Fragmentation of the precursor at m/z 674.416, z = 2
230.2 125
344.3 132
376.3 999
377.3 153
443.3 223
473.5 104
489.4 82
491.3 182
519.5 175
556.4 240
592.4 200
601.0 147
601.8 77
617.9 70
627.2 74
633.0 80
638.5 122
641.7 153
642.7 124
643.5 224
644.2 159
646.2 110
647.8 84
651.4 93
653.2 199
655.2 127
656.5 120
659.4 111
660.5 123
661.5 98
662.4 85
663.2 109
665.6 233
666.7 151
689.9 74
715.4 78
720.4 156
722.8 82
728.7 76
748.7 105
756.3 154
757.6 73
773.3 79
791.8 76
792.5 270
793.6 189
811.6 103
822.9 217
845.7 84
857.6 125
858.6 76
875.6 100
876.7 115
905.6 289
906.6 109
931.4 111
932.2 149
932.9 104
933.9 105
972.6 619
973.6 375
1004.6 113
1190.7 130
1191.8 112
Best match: [TMT6plex]-NVLSLTN[Deamidated]K[TMT6plex]
Posterior probability: 0.99
Also possible: n/a
Modified residues: a TMT 6/10/11-plex tag on the N-terminus, deamidation on N7 and a TMT 6/10/11-plex tag on K8 | Matched intensity: 46% | Bonds covered: 7 of 7 | Source protein: Integrin beta-1 (ITGB1, P05556) | Location: 221-228 | Taxon: Homo sapiens | Neutral mass: 1346.817 Da
Assignments: b1 344.3; y1 376.3; y1 M+1 377.3; b2 443.3; y2 491.3; b3 556.4; y3 592.4; b4 643.5; parent-H2O^2 665.6; y5 792.5; b6 857.6; b6 M+1 858.6; y6 905.6; y6 M+1 906.6; b7 972.6; b7 M+1 973.6; y7 1004.6

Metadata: Origin (species): Homo sapiens. Peptides were produced with trypsin as the protease. MS2 spectra: CID, acquired on Orbitrap Fusion. Fragment tolerance: 0.5 m/z.